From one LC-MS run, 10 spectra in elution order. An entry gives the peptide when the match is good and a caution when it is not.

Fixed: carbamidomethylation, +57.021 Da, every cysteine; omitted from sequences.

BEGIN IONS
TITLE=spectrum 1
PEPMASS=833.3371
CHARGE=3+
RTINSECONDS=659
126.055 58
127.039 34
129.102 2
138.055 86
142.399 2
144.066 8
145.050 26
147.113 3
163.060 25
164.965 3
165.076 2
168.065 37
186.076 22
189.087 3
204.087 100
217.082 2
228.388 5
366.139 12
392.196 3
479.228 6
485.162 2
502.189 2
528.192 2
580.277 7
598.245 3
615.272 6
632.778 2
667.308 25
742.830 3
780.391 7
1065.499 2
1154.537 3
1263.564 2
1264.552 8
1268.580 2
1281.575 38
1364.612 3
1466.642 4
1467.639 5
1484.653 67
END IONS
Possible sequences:
1. DTNGN[+1216.4229]ISTSNMK 90%
Modified residues: an N-glycan of composition HexNAc2Hex5 on N5; Calculated mass: 2496.9895 Da; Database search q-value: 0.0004
Annotated peaks: 129.102: y1-H2O, 138.055: oxonium HexNAc fragment, 144.066: oxonium HexNAc fragment, 147.113: y1, 168.065: oxonium HexNAc-2H2O, 186.076: oxonium HexNAc-H2O, 189.087: a2, 204.087: oxonium HexNAc, 217.082: b2, 366.139: oxonium HexHexNAc, 392.196: y3, 479.228: y4, 485.162: b5-NH3, 502.189: b5, 528.192: oxonium Hex2HexNAc, 580.277: y5, 598.245: b6-NH3, 615.272: b6, 667.308: y6, 742.830: Y1²⁺, 780.391: y7, 1065.499: y10, 1281.575: Y0, 1484.653: Y1

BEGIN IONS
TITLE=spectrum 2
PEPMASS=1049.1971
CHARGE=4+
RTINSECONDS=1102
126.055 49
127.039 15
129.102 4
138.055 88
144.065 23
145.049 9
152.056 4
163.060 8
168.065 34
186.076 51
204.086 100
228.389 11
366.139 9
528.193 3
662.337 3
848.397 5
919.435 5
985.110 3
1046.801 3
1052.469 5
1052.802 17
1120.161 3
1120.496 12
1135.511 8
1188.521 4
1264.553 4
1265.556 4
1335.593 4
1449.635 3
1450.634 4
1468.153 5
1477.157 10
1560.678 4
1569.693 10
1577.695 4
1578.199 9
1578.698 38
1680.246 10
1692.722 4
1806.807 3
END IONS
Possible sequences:
1. ESENKTEETVIDQNAESEAGEEKEEK with an N-glycan of about 1241 Da, composition not settled 90%
Annotated peaks: 129.102: y1-H2O, 138.055: oxonium HexNAc fragment, 144.065: oxonium HexNAc fragment, 168.065: oxonium HexNAc-2H2O, 186.076: oxonium HexNAc-H2O, 204.086: oxonium HexNAc, 366.139: oxonium HexHexNAc, 528.193: oxonium Hex2HexNAc, 662.337: y5, 848.397: y7, 919.435: y8, 1052.469: Y1³⁺, 1120.161: Y2³⁺, 1135.511: y10, 1264.553: y11, 1265.556: b23-H2O²⁺, 1335.593: y12, 1449.635: y13, 1450.634: y13+i, 1560.678: y14-NH3, 1577.695: y14, 1578.199: Y1²⁺, 1692.722: y15

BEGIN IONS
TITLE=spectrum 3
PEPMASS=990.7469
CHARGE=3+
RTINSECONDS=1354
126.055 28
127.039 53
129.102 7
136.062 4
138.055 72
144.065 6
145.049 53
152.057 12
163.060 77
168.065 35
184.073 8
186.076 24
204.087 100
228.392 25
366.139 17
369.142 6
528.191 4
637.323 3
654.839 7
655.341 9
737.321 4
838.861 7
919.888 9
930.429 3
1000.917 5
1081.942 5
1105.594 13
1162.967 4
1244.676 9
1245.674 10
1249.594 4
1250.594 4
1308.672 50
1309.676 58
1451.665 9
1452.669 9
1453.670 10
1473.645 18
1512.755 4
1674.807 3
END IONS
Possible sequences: no confident match

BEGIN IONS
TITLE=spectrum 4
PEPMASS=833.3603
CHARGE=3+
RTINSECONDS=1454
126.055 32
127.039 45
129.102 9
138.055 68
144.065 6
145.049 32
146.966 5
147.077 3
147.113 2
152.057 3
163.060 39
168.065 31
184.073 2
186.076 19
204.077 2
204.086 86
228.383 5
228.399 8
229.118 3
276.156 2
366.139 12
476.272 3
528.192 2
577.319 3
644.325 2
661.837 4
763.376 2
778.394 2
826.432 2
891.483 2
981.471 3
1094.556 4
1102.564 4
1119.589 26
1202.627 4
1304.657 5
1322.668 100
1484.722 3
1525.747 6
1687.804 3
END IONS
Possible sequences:
1. LDISN[+1378.4757]TSIEK 90%
Modified residues: an N-glycan of composition HexNAc2Hex6 on N5; Calculated mass: 2497.0576 Da; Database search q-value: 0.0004
Annotated peaks: 129.102: y1-H2O, 138.055: oxonium HexNAc fragment, 144.065: oxonium HexNAc fragment, 147.113: y1, 168.065: oxonium HexNAc-2H2O, 186.076: oxonium HexNAc-H2O, 204.086: oxonium HexNAc, 229.118: b2, 276.156: y2, 366.139: oxonium HexHexNAc, 476.272: y4, 528.192: oxonium Hex2HexNAc, 577.319: y5, 644.325: b6, 661.837: Y1²⁺, 763.376: Y2²⁺, 778.394: y7, 826.432: b8-H2O, 891.483: y8, 1119.589: Y0, 1322.668: Y1, 1525.747: Y2, 1687.804: Y3

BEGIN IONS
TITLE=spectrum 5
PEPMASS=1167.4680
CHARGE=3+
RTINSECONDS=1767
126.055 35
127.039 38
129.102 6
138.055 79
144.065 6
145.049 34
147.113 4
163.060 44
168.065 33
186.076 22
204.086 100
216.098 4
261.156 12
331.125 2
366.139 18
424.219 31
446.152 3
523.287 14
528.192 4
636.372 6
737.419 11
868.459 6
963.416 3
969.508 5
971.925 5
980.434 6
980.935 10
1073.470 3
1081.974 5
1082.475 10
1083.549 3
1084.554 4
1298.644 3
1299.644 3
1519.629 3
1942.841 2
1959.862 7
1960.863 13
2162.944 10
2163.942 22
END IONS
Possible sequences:
1. TNDDSETN[+1540.5285]NTMTLVYNK 90%
Modified residues: an N-glycan of composition HexNAc2Hex7 on N8; Calculated mass: 3499.3813 Da; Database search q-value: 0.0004
Annotated peaks: 129.102: y1-H2O, 138.055: oxonium HexNAc fragment, 144.065: oxonium HexNAc fragment, 147.113: y1, 168.065: oxonium HexNAc-2H2O, 186.076: oxonium HexNAc-H2O, 204.086: oxonium HexNAc, 216.098: b2, 261.156: y2, 331.125: b3, 366.139: oxonium HexHexNAc, 424.219: y3, 446.152: b4, 523.287: y4, 528.192: oxonium Hex2HexNAc, 636.372: y5, 737.419: y6, 868.459: y7, 969.508: y8, 980.434: Y0²⁺, 980.935: Y0²⁺+i, 1081.974: Y1²⁺, 1082.475: Y1²⁺+i, 1083.549: y9, 1084.554: y9+i, 1298.644: y11, 1299.644: y11+i, 1519.629: b14-NH3, 1959.862: Y0, 1960.863: Y0+i, 2162.944: Y1, 2163.942: Y1+i

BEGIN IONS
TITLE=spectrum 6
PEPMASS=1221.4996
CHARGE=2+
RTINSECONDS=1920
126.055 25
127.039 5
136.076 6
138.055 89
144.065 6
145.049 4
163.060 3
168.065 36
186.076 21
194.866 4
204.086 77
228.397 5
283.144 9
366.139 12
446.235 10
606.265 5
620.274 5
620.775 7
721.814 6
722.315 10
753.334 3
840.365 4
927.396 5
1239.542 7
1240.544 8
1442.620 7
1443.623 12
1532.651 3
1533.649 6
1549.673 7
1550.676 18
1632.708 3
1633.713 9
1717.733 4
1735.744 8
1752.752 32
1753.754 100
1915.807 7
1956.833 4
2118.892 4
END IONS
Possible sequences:
1. YFPTN[+892.3172]SSFCPSSR 90%
Modified residues: an N-glycan of composition HexNAc2Hex3 on N5; Calculated mass: 2440.9839 Da; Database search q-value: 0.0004
Annotated peaks: 136.076: immonium Y, 138.055: oxonium HexNAc fragment, 144.065: oxonium HexNAc fragment, 168.065: oxonium HexNAc-2H2O, 186.076: oxonium HexNAc-H2O, 204.086: oxonium HexNAc, 283.144: a2, 366.139: oxonium HexHexNAc, 446.235: y4, 606.265: y5, 620.274: y11²⁺, 620.775: y11²⁺+i, 753.334: y6, 840.365: y7, 927.396: y8, 1239.542: y11, 1240.544: y11+i, 1549.673: Y0, 1752.752: Y1

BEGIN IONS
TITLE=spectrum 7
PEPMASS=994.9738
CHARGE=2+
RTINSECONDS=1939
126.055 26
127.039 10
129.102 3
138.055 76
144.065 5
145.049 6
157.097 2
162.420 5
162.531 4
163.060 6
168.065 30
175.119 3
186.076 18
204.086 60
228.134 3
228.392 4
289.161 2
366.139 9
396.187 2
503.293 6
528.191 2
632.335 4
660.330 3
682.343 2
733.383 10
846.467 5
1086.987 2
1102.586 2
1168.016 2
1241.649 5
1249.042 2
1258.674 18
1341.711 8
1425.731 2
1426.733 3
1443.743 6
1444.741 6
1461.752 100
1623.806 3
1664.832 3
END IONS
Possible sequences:
1. GVAAN[+730.2644]LTETLNR 90%
Modified residues: an N-glycan of composition HexNAc2Hex2 on N5; Calculated mass: 1987.9321 Da; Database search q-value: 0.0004
Annotated peaks: 129.102: a2, 138.055: oxonium HexNAc fragment, 144.065: oxonium HexNAc fragment, 157.097: b2, 168.065: oxonium HexNAc-2H2O, 175.119: y1, 186.076: oxonium HexNAc-H2O, 204.086: oxonium HexNAc, 228.134: b3, 289.161: y2, 366.139: oxonium HexHexNAc, 396.187: b5-NH3, 503.293: y4, 528.191: oxonium Hex2HexNAc, 632.335: y5, 733.383: y6, 846.467: y7, 1102.586: y10, 1258.674: Y0, 1461.752: Y1, 1664.832: Y2

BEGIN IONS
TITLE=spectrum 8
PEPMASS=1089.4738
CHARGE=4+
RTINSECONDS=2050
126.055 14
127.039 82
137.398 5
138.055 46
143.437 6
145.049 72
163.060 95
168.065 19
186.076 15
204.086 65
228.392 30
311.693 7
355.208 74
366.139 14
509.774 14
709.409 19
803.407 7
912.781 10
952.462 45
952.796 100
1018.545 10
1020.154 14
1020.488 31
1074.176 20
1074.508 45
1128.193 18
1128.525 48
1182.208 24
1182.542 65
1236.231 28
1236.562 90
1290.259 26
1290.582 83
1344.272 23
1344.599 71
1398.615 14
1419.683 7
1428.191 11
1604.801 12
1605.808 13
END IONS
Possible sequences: no peptide assigned

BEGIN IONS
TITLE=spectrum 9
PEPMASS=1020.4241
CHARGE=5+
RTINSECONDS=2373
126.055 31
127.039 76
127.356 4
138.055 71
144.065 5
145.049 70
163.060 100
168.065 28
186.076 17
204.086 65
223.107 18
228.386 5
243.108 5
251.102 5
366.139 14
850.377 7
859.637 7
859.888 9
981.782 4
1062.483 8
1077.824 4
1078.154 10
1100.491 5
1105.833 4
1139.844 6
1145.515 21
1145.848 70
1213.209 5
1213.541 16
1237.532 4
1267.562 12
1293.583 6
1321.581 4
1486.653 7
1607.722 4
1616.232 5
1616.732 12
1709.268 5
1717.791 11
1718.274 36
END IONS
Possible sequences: no reliable match

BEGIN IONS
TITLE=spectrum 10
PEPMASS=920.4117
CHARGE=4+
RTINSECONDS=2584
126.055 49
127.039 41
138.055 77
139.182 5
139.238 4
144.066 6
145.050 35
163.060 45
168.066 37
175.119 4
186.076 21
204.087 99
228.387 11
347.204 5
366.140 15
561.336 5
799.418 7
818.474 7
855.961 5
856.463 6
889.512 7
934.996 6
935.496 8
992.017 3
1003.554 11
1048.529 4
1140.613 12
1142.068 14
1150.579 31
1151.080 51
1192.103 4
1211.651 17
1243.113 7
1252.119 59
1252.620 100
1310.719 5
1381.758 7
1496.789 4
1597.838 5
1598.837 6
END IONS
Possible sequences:
1. STEN[+1378.4757]GTLTDAVAHNAGSLTITAR 90%
Modified residues: an N-glycan of composition HexNAc2Hex6 on N4; Calculated mass: 3677.6161 Da; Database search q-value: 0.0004
Annotated peaks: 138.055: oxonium HexNAc fragment, 144.066: oxonium HexNAc fragment, 168.066: oxonium HexNAc-2H2O, 175.119: y1, 186.076: oxonium HexNAc-H2O, 204.087: oxonium HexNAc, 347.204: y3, 366.140: oxonium HexHexNAc, 561.336: y5, 799.418: y16²⁺, 818.474: y8, 855.961: y17²⁺, 856.463: y17²⁺+i, 889.512: y9, 934.996: y19²⁺, 935.496: y19²⁺+i, 992.017: y20²⁺, 1003.554: y10, 1140.613: y11, 1150.579: Y0²⁺, 1151.080: Y0²⁺+i, 1211.651: y12, 1252.119: Y1²⁺, 1252.620: Y1²⁺+i, 1310.719: y13, 1381.758: y14, 1496.789: y15, 1597.838: y16, 1598.837: y16+i

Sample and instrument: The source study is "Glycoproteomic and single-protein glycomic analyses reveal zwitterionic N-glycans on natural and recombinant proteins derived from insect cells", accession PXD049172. Organisms in this study: Spodoptera frugiperda and Trichoplusia ni. Qualitative glycoproteomic survey of the native N-glycoproteome of insect cell lines used for recombinant protein production, looking for non-human glycan features such as phosphorylcholine and glucuronic acid. Whole-cell tryptic digests were enriched for glycopeptides by ion-pairing HILIC, and individual fractions were analysed by LC-MS/MS. These runs are fractions of a single pooled Sf9 sample. Recorded for this sample: strain: Sf9; material: whole cell lysate; medium: IPL-41 medium without additives; time: 4 days; extract: tryptic glycopeptides, IP-HILIC enriched; fraction: IP-HILIC fraction 37. Protease for the digest: trypsin. MS/MS acquired on Orbitrap Exploris 480.